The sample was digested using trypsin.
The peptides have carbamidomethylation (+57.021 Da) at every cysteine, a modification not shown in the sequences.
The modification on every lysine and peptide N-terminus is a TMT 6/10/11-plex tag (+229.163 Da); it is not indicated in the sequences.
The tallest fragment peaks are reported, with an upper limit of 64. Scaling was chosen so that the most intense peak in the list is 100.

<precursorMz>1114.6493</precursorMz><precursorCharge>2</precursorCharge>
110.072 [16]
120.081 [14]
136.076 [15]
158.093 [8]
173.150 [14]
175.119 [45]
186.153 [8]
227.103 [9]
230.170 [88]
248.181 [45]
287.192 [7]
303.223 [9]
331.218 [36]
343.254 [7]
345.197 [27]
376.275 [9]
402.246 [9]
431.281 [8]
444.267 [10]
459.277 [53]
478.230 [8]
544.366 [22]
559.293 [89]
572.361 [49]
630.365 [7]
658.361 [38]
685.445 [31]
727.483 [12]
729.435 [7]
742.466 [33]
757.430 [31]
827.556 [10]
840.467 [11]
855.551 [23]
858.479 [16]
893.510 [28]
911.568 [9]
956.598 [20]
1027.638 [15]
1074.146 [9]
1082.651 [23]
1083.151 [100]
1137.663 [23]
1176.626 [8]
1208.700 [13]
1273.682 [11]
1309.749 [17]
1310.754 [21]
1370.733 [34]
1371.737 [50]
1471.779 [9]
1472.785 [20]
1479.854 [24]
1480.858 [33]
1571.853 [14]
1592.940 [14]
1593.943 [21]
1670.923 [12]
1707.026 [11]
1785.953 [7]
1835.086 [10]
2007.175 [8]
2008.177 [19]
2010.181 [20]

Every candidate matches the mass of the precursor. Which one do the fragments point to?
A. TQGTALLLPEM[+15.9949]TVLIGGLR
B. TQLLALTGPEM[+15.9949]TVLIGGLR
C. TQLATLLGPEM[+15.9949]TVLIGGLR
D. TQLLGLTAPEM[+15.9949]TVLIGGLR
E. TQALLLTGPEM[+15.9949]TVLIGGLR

D

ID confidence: 0.99
Ions assigned:
* 158.093 = y1-NH3
* 175.119 = y1
* 230.170 = tag ion
* 303.223 = a1
* 331.218 = b1
* 402.246 = y4
* 431.281 = a2
* 459.277 = b2
* 544.366 = a3
* 572.361 = b3
* 685.445 = b4
* 727.483 = y7
* 742.466 = b5
* 827.556 = a6
* 855.551 = b6
* 911.568 = y9-CH4SO
* 956.598 = b7
* 1027.638 = b8
* 1082.651 = parent-CH4SO^2
* 1137.663 = y11-CH4SO
* 1208.700 = y12-CH4SO
* 1309.749 = y13-CH4SO
* 1310.754 = y13-CH4SO isotope
* 1479.854 = y15-CH4SO
* 1480.858 = y15-CH4SO isotope
* 1592.940 = y16-CH4SO
* 1593.943 = y16-CH4SO isotope
Likely also present: DVDVVTPPPADILTEVYR (2+, m/z 1114.61): b2 444.267, b3 559.293, b4 658.361, b5 757.430, b6 858.479, y7 893.510, y10 1176.626, y11 1273.682, y12 1370.733, y13 1471.779